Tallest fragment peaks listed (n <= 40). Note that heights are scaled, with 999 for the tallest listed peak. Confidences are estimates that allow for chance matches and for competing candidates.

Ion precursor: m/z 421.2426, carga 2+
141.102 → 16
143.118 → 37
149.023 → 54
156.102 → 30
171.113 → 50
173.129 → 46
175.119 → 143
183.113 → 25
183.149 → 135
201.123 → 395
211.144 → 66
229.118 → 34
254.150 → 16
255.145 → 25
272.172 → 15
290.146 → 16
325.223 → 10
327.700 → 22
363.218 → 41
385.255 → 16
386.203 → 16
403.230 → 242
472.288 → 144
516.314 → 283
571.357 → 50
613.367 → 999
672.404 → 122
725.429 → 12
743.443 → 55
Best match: DIPLLDR 70% / DLPLDLR 30%
Different peptides fit this precursor.
Ions assigned for the first candidate: y1 at 175.119, int IP-CO at 183.149, a2 at 201.123, int IP at 211.144, b2 at 229.118, y2 at 290.146, y3-NH3 at 386.203, y3 at 403.230, y4 at 516.314, y5 at 613.367

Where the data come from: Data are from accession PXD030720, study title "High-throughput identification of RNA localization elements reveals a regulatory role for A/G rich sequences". Sampled organism(s): Mus musculus. Conditions of this sample: material: RNA pull-down eluate from differentiated neuronal cell lysate; extract: desthiobiotinylated RNA affinity purification. Digest: trypsin. Acquisition instrument: Q Exactive HF. Charge deconvolution was applied to those fragments whose charge was readable.